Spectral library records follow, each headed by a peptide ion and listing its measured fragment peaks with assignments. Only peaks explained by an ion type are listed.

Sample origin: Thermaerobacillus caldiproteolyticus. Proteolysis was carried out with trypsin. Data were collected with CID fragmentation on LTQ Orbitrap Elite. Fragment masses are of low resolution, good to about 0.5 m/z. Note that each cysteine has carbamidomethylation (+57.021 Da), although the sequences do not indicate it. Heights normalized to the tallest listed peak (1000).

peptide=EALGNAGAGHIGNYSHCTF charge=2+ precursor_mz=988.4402
427.24(228) "y3"
564.24(282) "y4"
651.37(396) "y5"
724.37(371) "b9-NH3"
814.51(197) "y6"
831.88(404) "y16²⁺"
855.56(502) "b17²⁺"
860.37(458) "b10-H2O"
878.56(384) "b10"
879.59(226) "b10+i"
888.57(853) "y17²⁺"
897.12(1000) "b18-H2O²⁺"
928.40(294) "y7"
973.48(331) "b11-H2O"
1048.72(211) "b12"
1098.66(402) "y9"
1235.54(334) "y10"
1292.58(673) "y11"
1293.59(301) "y11+i"
1307.62(270) "b14-H2O"
1325.62(277) "b14"
1395.81(218) "b15-NH3"
1420.62(820) "y13"
1421.74(443) "y13+i"
Estimated probability: 0.99

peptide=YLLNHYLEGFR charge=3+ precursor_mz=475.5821
249.11(223) "a2"
277.12(136) "b2"
379.23(32) "y3"
461.18(25) "y7²⁺"
508.43(64) "y4"
518.31(66) "y8²⁺"
575.03(1000) "y9²⁺"
621.33(32) "y5"
631.62(130) "y10²⁺"
784.47(13) "y6"
804.42(15) "b6"
Estimated probability: 0.99

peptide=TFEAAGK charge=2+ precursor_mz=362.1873
221.10(620) "a2"
249.12(371) "b2"
275.12(21) "y3"
311.88(32) "y6²⁺"
346.24(97) "y4"
350.30(65) "a3"
353.11(330) "p-H2O²⁺"
378.16(32) "b3"
457.21(23) "y5-H2O"
475.30(1000) "y5"
476.27(183) "y5+i"
622.36(49) "y6"
623.29(19) "y6+i"
Estimated probability: 0.98

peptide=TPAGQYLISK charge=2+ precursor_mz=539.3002
199.02(97) "b2"
217.09(39) "y2-NH3"
234.12(324) "y2"
252.11(39) "b3-H2O"
270.09(91) "b3"
347.18(97) "y3"
440.23(82) "y8²⁺"
455.21(40) "b5"
460.25(55) "y4"
488.96(791) "y9²⁺"
530.07(1000) "p-H2O²⁺"
623.39(125) "y5"
624.43(48) "y5+i"
713.36(49) "b7-H2O"
714.47(54) "b7-NH3"
731.41(57) "b7"
751.50(74) "y6"
808.47(378) "y7"
809.48(136) "y7+i"
826.58(56) "b8-H2O"
844.47(101) "b8"
845.48(46) "b8+i"
879.54(401) "y8"
880.51(199) "y8+i"
976.71(41) "y9"
Estimated probability: 0.99

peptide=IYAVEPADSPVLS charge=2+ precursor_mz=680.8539
249.12(83) "a2"
277.15(64) "b2"
348.26(81) "b3"
397.36(38) "y4-H2O"
415.43(97) "y4"
419.34(76) "a4"
447.22(77) "b4"
502.27(113) "y5"
548.37(115) "a5"
558.29(153) "b5-H2O"
576.31(659) "b5"
671.87(125) "p-H2O²⁺"
767.45(112) "y8-H2O"
768.63(52) "y8-H2O+i"
785.43(1000) "y8"
786.36(95) "y8+i"
859.41(175) "b8"
914.36(103) "y9"
928.38(39) "b9-H2O"
946.48(171) "b9"
947.62(67) "b9+i"
1013.63(57) "y10"
1142.65(375) "b11"
1143.83(118) "b11+i"
Estimated probability: 0.99